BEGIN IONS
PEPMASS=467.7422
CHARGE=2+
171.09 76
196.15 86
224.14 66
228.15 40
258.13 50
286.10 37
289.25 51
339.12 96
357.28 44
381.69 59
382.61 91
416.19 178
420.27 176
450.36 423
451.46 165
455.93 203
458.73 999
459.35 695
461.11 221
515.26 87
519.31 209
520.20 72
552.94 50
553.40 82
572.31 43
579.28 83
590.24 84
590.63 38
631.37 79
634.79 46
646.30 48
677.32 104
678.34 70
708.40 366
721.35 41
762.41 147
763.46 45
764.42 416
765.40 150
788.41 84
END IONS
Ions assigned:
m/z 289.25: y2
m/z 420.27: y3
m/z 519.31: y4
m/z 590.24: y5
m/z 677.32: y6
m/z 339.12: y6^2
m/z 764.42: y7
m/z 382.61: y7^2
m/z 171.09: b2
m/z 258.13: b3
m/z 416.19: b5
m/z 515.26: b6
m/z 646.30: b7
m/z 572.31: y5-18
m/z 458.73: precursor-18^2
m/z 520.20: y4 13C
m/z 765.40: y7 13C
Plausible peptides: {"VASSAVMNR": "very strong, 99%"}
Modified residues: none
Monoisotopic mass: 933.4702 Da
Matched intensity: 48%
Bonds covered: 6 of 8
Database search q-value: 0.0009
Neutral mass: 933.470 Da
Order not shown by the fragments: V1-A2, N8-R9

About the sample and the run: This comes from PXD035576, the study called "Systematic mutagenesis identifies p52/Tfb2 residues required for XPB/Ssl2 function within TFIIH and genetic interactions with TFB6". This sample is of Saccharomyces cerevisiae origin. The peptides come from proteins digested with trypsin. Measurements were performed with Orbitrap Eclipse as the instrument. Fragments were measured at unit resolution, so match them within 0.5 m/z.